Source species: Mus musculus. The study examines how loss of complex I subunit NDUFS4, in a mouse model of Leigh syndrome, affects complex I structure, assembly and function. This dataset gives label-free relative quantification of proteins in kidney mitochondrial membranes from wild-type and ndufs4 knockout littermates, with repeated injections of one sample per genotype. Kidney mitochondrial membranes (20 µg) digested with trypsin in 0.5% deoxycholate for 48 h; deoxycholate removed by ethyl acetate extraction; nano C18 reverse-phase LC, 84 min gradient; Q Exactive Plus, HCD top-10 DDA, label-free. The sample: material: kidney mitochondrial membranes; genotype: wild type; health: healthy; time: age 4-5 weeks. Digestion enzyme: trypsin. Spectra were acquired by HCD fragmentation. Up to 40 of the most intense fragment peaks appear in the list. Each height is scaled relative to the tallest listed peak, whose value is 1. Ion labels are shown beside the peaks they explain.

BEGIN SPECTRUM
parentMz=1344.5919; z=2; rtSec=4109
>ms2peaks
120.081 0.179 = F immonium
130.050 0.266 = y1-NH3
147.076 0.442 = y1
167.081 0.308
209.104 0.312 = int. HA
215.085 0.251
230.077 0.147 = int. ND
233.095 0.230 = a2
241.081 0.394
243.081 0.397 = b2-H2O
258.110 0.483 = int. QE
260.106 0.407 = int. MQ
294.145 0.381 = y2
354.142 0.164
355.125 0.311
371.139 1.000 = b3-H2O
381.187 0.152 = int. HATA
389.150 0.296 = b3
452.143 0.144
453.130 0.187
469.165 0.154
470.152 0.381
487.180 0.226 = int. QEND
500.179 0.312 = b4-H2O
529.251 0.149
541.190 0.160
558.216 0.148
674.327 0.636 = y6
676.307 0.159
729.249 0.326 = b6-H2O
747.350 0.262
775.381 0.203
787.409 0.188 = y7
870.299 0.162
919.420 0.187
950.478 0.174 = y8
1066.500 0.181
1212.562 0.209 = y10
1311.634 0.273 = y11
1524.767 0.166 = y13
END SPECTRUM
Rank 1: EMQENDASMQNVVFDYLHATAFQ
Reliability: 90%
Elemental formula: C116H170N30O40S2; Error: +2.2 ppm; Share of listed intensity explained: 65%; Bonds covered: 9 of 22; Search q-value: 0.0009; Source protein: Cytochrome b-c1 complex subunit 1, mitochondrial (Uqcrc1, Q9CZ13); Residues: 171-193; Protein's organism: Mus musculus; Termini: one end was not made by the enzyme; Stretches of unproven order: E1-Q3, E4-Q10, N11-V12, F14-D15, H18-A21